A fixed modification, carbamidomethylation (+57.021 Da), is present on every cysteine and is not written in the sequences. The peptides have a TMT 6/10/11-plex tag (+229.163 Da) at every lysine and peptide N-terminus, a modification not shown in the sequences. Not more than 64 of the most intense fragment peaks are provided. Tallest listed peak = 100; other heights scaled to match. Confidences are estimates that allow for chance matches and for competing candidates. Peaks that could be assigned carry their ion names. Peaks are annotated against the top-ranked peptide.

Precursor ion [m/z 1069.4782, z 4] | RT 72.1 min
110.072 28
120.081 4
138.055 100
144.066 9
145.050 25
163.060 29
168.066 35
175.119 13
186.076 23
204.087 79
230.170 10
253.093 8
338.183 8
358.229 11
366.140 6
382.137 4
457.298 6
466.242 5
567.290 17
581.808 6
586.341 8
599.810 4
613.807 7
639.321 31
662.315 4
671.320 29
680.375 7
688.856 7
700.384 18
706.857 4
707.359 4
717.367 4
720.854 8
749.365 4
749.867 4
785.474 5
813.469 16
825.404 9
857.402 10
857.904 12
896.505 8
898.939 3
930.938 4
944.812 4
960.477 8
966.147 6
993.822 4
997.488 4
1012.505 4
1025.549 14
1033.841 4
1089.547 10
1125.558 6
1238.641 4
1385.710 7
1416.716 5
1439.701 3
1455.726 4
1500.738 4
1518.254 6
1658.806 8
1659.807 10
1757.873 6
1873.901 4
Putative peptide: no confident match
Observed mass: 4273.884 Da

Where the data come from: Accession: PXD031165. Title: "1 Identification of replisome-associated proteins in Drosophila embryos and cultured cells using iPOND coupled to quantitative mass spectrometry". The analysed material came from Drosophila melanogaster. Experimental condition: extract: iPOND streptavidin pull-down of EdU-labelled nascent chromatin; multiplexed conditions: EdU pulse and thymidine chase replicates. Proteolytic enzyme: trypsin. Fragmentation = HCD.